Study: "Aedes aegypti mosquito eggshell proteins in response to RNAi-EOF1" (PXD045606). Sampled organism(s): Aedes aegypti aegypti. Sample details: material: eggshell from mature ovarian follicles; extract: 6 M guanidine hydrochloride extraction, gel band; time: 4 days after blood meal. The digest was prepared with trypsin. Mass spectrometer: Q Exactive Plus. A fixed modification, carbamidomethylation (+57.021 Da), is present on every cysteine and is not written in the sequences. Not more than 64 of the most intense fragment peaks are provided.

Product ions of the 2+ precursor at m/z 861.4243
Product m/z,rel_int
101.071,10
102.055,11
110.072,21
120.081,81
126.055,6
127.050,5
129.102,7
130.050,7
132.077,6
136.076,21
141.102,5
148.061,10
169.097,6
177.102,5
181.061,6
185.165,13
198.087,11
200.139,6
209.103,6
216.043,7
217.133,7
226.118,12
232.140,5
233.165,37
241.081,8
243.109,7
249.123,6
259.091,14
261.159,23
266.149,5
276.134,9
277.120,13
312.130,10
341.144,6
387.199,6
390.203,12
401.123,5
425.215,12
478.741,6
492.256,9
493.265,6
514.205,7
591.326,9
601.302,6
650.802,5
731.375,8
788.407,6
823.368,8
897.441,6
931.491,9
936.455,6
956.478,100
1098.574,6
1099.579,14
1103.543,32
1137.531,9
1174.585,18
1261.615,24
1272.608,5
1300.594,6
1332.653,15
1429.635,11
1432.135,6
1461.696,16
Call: FIEASAFPQLQEEGR (prob. 0.99)
Molecular formula: C77H116N20O25; Calculated monoisotopic mass: 1720.8420 Da; Matched intensity: 54%; Bonds covered: 7 of 14; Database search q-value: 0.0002; Neutral mass: 1720.834 Da
Interpreted peaks: 101.071: imm. Q | 102.055: imm. E | 120.081: imm. F | 226.118: int(PQ) | 232.140: y(2) | 233.165: a(2) | 241.081: int(EE-H2O) | 259.091: int(EE) | 261.159: b(2) | 390.203: b(3) | 478.741: y(8)^2 | 601.302: b(6)-H2O | 956.478: y(8) | 1103.543: y(9) | 1174.585: y(10) | 1261.615: y(11) | 1332.653: y(12) | 1461.696: y(13)